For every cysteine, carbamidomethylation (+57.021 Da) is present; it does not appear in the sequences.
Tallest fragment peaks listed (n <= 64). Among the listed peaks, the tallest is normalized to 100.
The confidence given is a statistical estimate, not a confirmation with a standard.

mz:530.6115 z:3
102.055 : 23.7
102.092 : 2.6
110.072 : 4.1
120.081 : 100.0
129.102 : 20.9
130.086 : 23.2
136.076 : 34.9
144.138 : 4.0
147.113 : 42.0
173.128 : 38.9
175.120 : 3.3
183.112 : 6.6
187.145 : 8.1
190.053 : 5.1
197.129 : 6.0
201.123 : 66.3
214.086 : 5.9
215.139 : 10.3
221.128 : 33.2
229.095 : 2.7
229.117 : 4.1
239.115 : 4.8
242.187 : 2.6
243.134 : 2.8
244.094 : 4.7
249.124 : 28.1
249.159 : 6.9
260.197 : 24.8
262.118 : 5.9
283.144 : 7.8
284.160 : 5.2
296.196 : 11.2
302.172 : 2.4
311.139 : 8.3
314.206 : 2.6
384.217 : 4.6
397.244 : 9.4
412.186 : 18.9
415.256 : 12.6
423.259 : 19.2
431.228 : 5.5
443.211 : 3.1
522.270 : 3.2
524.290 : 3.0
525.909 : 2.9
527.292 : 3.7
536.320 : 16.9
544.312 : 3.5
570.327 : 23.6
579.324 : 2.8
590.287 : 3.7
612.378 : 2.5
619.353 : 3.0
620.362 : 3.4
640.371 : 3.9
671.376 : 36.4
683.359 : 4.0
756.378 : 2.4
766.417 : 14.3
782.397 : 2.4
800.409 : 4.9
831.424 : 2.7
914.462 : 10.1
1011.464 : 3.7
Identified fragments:
147.11	y1 +K
260.20	y2 +I
423.26	y3 +Y
570.33	y4 +F
671.38	y5 +T
914.46	y7 +NE
201.12	b2 +LS
314.21	b3 +I
415.26	b4 +T
129.10	y1-H2O
130.09	y1-NH3
242.19	y2-H2O
183.11	b2-H2O
296.20	b3-H2O
397.24	b4-H2O
544.31	b5-H2O
173.13	a2
187.15	internal IT-CO
197.13	internal IT-H2O
215.14	internal IT
221.13	internal TF-CO
229.10	internal NN
244.09	internal NE
249.12	internal TF
262.12	internal FN
283.14	internal FY-CO
284.16	internal SIT-H2O
302.17	internal SIT
311.14	internal FY
412.19	internal TFY
102.06	immonium E
120.08	immonium F
136.08	immonium Y
Top candidate: LSITFNNETFYIK
Certainty: 99%
Also possible: none close
Mods: none
Elemental formula: C75H112N16O22
Share of listed intensity explained: 82%
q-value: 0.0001
Neutral mass: 1588.813 Da
Residues whose order the peaks leave open: L1-S2, F5-N6, N7-E8

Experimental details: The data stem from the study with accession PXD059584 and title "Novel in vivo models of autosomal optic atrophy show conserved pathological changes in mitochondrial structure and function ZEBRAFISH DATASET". The origin of the sample is Danio rerio. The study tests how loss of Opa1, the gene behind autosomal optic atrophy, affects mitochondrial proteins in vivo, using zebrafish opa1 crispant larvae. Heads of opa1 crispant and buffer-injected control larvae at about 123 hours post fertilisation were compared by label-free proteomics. Conditions of this sample: material: larval heads. The enzyme used for digestion was trypsin. MS/MS acquired on Q Exactive. Where isotope peaks gave a fragment's charge, it was converted to its singly charged m/z.